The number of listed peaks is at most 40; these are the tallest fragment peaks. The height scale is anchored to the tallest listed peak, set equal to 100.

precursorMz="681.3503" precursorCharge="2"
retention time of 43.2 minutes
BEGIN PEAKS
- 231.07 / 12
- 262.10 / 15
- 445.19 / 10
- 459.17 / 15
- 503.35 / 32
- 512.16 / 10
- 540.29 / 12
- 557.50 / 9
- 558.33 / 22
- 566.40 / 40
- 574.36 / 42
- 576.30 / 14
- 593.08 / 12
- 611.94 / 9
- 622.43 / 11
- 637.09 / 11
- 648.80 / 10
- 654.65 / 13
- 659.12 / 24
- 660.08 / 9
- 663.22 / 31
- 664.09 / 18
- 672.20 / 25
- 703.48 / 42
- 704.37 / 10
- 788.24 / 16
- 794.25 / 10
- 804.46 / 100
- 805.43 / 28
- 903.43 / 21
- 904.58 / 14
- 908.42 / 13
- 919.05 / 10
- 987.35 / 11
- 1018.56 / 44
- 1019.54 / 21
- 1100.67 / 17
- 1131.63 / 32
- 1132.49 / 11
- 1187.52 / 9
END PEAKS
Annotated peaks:
  804.46 y7
  1018.56 y9
  703.48 y6
  574.36 y5
  566.40 y10^2
  1131.63 y10
  503.35 y4
  805.43 y7 iso1
  672.20 prec-H2O^2
  558.33 b5
  903.43 y8
  1019.54 y9 iso1
  1100.67 b10
  788.24 b7
  459.17 b4
  262.10 y2
  904.58 y8 iso1
  231.07 b2
  540.29 b5-H2O
  987.35 b9
  1132.49 y10 iso1
  704.37 y6 iso1
  557.50 y10-H2O^2 or y5-NH3
  1187.52 b11
Top candidate: TEIDVTEAQLSR
Estimated confidence: 99%
PTMs: none
Mass error: +1.9 ppm
Intensity explained: 74%
Cleavages seen: 10 of 11

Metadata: The material is from Granulicella sp. The sample: strain: WH15; genome: CP042596; material: cells (cytosolic protein extract); time: day 4 of growth; medium: PSYL5 medium. Protease: trypsin. Instrument used: LTQ Orbitrap Velos. Fragmentation used: CID. Fragment masses are of low resolution, good to about 0.5 m/z.